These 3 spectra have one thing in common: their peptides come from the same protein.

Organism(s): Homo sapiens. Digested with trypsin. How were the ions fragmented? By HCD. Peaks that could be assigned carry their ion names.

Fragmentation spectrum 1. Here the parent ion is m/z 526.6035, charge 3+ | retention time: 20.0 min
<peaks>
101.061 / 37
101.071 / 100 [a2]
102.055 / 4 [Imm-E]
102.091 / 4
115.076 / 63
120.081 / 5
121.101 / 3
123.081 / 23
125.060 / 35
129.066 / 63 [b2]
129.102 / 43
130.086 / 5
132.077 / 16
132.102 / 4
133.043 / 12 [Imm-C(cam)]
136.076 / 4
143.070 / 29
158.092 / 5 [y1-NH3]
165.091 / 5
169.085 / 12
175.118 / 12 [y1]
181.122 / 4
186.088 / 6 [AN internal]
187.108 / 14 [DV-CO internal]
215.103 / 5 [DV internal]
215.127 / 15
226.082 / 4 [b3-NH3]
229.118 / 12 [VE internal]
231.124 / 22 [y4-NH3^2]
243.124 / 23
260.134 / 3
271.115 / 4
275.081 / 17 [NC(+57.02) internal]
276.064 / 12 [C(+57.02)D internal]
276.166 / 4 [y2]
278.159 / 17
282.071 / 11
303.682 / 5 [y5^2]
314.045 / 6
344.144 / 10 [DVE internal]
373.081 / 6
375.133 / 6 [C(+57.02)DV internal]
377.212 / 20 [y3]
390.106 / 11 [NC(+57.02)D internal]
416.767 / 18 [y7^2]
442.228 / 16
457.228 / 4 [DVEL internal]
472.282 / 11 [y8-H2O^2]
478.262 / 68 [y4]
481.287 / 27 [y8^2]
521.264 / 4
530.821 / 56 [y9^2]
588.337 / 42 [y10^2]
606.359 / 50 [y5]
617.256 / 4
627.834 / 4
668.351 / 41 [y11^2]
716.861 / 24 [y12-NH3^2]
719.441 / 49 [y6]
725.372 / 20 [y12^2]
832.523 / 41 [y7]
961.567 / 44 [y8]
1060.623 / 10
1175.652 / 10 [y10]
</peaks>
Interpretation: GANC(+57.02)DVELLKTTTR
Estimated confidence: very strong

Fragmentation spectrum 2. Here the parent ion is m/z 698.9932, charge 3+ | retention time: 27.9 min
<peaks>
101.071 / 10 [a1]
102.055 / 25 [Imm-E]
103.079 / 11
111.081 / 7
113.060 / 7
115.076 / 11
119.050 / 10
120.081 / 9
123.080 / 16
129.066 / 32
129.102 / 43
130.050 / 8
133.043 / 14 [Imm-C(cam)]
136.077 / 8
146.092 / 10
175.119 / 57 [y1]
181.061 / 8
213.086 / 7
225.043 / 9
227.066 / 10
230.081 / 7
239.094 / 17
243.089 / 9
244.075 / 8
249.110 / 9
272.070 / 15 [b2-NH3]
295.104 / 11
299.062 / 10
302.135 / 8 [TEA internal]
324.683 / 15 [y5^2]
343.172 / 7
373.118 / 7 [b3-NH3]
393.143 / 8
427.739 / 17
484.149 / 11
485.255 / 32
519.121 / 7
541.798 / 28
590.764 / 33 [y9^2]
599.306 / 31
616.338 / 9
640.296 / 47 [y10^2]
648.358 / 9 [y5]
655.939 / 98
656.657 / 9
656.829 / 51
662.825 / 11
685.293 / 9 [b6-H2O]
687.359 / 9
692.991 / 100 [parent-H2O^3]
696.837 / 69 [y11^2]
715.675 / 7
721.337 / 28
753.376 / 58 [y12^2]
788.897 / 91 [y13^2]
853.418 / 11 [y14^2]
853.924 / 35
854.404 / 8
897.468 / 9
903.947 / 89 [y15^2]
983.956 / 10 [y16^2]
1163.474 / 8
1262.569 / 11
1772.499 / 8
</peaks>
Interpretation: QC(+57.02)TEALIVC(+57.02)EQDVSRMR
Estimated confidence: very strong

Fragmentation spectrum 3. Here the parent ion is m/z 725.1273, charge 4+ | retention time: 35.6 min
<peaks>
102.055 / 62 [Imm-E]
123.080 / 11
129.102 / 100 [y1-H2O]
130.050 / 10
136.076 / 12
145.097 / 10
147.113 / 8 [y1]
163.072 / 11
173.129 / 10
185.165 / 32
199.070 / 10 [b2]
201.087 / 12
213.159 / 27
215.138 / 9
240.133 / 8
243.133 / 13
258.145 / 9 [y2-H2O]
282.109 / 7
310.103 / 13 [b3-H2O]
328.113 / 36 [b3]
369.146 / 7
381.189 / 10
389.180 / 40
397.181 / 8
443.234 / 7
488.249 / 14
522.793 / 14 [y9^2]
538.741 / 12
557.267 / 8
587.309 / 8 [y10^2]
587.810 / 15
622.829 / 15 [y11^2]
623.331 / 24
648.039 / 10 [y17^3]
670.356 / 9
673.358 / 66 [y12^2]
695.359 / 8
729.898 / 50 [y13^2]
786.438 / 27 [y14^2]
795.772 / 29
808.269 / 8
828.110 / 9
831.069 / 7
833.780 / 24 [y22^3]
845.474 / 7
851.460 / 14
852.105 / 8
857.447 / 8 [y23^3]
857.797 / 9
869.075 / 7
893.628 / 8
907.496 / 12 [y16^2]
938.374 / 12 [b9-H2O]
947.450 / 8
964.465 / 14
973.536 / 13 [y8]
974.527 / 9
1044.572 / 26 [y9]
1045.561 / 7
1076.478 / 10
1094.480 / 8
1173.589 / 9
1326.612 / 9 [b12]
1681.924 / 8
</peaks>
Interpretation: (-17.03)-QSEADNNTLKLELITAEAEGNRLKEK
Estimated confidence: very strong

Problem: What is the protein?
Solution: Testis-specific gene 10 protein (TSGA10, Q9BZW7).

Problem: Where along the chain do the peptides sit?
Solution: GANCDVELLKTTTR (18-31), QCTEALIVCEQDVSRMR (314-330), QSEADNNTLKLELITAEAEGNRLKEK (433-458).

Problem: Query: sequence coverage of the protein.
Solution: Sequence coverage: 57/698 residues, 8%.